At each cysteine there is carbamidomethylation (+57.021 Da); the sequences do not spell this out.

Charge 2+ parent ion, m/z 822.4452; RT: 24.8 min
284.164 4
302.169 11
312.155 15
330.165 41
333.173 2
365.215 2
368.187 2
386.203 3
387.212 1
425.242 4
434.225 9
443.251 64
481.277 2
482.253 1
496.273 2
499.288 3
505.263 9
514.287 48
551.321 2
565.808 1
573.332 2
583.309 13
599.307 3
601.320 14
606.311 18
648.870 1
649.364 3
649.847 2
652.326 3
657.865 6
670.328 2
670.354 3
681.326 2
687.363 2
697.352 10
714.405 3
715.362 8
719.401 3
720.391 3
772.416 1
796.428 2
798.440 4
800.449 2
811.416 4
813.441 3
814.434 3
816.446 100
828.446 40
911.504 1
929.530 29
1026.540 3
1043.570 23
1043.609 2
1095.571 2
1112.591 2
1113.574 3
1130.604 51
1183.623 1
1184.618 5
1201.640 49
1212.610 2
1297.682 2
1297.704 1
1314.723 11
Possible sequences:
#1 (ac)-SSIIASNLPITATDAK 0.99
PTMs: acetylation on the N-terminus; Calculated monoisotopic mass: 1642.8778 Da; Mass error: -1.2 ppm; Share of listed intensity explained: 93%; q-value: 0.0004; From protein: RRM domain-containing protein (DAPK24_009520, A0AAV5R013); Location: 2-17; Stretches of unproven order: S1-S2, D14-K16
Fragment assignments:
333.17  y3
434.23  y4
505.26  y5
606.31  y6
719.40  y7
816.45  y8
929.53  y9
1043.57  y10
1130.60  y11
565.81  y11++
1201.64  y12
1314.72  y13
657.87  y13++
714.41  y14++
330.17  b3
443.25  b4
514.29  b5
601.32  b6
715.36  b7
828.45  b8
798.44  y8-H2O
1026.54  y10-NH3
1112.59  y11-H2O
1113.57  y11-NH3
1183.62  y12-H2O
1184.62  y12-NH3
1297.70  y13-NH3
648.87  y13-H2O++
312.16  b3-H2O
425.24  b4-H2O
496.27  b5-H2O
583.31  b6-H2O
697.35  b7-H2O
811.42  b8-NH3
302.17  a3
687.36  a7
800.45  a8
813.44  parent-H2O++
386.20  IASN internal
599.31  PITATD internal

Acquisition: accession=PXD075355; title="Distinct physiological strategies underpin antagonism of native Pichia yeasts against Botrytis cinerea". Organisms in this study: Pichia kudriavzevii and Pichia kluyveri. Digestion: trypsin. Instrument used: timsTOF Pro.